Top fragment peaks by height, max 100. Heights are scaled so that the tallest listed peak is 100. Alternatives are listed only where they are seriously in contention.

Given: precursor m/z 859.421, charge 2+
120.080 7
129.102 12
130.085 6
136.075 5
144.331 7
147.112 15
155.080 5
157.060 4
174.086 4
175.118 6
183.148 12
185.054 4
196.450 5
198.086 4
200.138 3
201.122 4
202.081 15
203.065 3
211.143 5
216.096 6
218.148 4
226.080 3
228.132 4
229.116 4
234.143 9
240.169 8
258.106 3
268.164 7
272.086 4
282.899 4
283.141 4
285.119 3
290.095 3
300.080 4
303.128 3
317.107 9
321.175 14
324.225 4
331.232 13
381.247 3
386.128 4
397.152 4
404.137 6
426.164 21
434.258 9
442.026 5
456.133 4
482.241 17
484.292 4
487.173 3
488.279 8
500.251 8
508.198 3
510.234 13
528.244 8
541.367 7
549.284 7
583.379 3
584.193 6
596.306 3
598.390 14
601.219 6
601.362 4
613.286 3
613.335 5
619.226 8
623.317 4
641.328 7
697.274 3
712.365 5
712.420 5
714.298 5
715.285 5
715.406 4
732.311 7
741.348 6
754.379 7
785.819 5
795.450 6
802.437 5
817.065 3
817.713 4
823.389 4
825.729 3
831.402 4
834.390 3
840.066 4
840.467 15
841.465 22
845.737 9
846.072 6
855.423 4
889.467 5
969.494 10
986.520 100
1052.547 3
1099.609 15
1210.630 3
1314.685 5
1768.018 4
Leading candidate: NSDSSQLPSSNLNQVK
Estimated probability: 0.99
Modifications: none | Share of listed intensity explained: 39% | Bonds covered: 11 of 15 | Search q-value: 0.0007 | Protein match: Protein kinase C (PRKCA, A0A671UE76) | Location: 336-351 | Neutral mass: 1716.827 Da | Order taken from the database: N1-S2, S5-Q6, N13-V15
Assigned peaks: 147.112 y(1), 488.279 y(4), 601.362 y(5), 715.406 y(6), 802.437 y(7), 889.467 y(8), 986.520 y(9), 1099.609 y(10), 1314.685 y(12), 202.081 b(2), 317.107 b(3), 404.137 b(4), 619.226 b(6), 732.311 b(7), 129.102 y(1)-H2O, 130.085 y(1)-NH3, 969.494 y(9)-NH3, 1210.630 y(11)-NH3, 185.054 b(2)-NH3, 300.080 b(3)-NH3, 386.128 b(4)-H2O, 601.219 b(6)-H2O, 714.298 b(7)-H2O, 715.285 b(7)-NH3, 174.086 a(2), 272.086 SDS-H2O internal, 285.119 SSQ-H2O internal, 290.095 SDS internal, 303.128 SSQ internal, 613.286 PSSNLN internal

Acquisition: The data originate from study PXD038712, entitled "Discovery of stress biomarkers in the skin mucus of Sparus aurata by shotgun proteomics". Sample origin: Sparus aurata. Sample conditions: material: skin mucus; treatment: hypoxia. The peptides result from digestion with trypsin. The data come from Q Exactive.